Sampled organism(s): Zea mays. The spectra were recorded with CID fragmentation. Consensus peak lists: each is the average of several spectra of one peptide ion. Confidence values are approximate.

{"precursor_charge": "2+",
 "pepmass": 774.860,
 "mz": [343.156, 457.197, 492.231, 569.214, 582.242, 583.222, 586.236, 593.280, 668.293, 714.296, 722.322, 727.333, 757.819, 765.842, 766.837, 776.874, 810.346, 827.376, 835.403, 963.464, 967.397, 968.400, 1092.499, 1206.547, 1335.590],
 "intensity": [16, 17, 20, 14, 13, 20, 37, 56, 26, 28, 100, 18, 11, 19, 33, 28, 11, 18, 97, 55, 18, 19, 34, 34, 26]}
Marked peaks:
y4 492.231
y5 +T 593.280
y6 +E 722.322
y7 +L 835.403
y8 +Q 963.464
y9 +E 1092.499
y10 +N 1206.547
y11 +E 1335.590
y11 2+ 668.293
b3 +NVE 343.156
b4 +N 457.197
b5 +E 586.236
b6 +Q 714.296
b7 +L 827.376
b5-NH3 569.214
b7-NH3 810.346
prec-H2O 2+ 765.842
Proposed peptide: NVENEQLETDTTR 0.99
Chemical formula: C61H101N19O28
Monoisotopic mass: 1547.7063 Da
Cleavages seen: 8 of 12
Order not shown by the fragments: N1-V2, D10-R13